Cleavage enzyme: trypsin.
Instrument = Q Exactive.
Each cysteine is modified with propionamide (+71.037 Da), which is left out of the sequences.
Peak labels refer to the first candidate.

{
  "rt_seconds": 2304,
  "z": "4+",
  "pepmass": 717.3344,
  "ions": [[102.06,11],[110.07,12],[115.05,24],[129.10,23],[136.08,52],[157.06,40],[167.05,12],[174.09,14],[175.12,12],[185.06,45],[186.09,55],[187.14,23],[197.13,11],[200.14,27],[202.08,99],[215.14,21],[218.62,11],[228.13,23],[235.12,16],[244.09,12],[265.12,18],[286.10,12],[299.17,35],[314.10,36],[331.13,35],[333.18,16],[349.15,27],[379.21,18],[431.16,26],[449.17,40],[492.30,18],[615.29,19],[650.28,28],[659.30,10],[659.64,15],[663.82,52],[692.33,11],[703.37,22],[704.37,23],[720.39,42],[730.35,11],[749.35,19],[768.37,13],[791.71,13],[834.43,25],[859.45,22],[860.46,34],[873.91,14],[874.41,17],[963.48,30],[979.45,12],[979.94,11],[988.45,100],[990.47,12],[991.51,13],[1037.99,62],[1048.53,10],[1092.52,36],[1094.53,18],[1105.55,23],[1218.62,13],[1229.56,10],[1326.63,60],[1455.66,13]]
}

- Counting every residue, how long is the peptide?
  Length: 25 residues.

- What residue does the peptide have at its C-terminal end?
  R (arginine).

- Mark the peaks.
  175.12 y1; 379.21 y3; 492.30 y4; 720.39 y6; 834.43 y7; 963.48 y8; 1092.52 y9; 615.29 y10^2; 1326.63 y11; 663.82 y11^2; 1455.66 y12; 873.91 y14^2; 988.45 y17^2; 659.30 y17^3; 1037.99 y18^2; 692.33 y18^3; 1094.53 y19^2; 791.71 y21^3; 202.08 b2; 331.13 b3; 703.37 y6-NH3; 979.45 y17-H2O^2; 979.94 y17-NH3^2; 185.06 b2-NH3; 314.10 b3-NH3; 174.09 a2; 115.05 int(GG); 186.09 int(AN); 200.14 int(NL-CO); 228.13 int(NL); 235.12 int(PH); 244.09 int(NE); 299.17 int(ANL); 349.15 int(YAN); 102.06 Imm-E; 110.07 Imm-H; 136.08 Imm-Y; 659.64 y17^3 isotope; 874.41 y14^2 isotope

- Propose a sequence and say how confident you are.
  SNEYANLVGGDKYEPHEENPMLGFR, probability 0.99

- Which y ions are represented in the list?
  y1, y3, y4, y6, y7, y8, y9, y10, y11, y12, y14, y17, y18, y19 and y21.

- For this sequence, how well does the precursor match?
  Theoretical m/z = 717.3330, thus error = +2.0 ppm.

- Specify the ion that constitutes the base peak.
  m/z 988.45: y17^2, the last 17 residues (GGDKYEPHEENPMLGFR), charge 2+.

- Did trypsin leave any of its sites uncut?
  Count: 1. Location: after K12.